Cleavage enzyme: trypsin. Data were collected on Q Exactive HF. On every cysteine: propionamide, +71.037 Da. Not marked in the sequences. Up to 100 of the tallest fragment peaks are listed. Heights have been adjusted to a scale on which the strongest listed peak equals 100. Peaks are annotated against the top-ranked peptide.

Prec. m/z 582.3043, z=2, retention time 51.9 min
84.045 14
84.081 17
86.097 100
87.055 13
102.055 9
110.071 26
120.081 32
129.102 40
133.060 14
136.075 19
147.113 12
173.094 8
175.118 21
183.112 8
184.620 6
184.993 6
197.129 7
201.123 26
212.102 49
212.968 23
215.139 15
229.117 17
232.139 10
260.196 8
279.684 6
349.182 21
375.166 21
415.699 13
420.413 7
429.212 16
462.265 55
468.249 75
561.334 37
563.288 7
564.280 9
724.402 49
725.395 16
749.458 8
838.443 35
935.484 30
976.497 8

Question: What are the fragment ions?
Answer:
- 86.097: imm L/I
- 468.249: y8(2+)
- 462.265: y4
- 212.102: int PN
- 724.402: y6
- 561.334: y5
- 838.443: y7
- 935.484: y8
- 201.123: a2
- 175.118: y1
- 375.166: int PNY
- 349.182: y3
- 136.075: imm Y
- 229.117: b2
- 87.055: imm N

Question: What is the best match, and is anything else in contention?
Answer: LDPNYVLSSR [0.99]

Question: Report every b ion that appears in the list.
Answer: b2.

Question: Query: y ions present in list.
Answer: y1, y3, y4, y5, y6, y7 and y8.

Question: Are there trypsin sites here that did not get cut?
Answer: None were missed.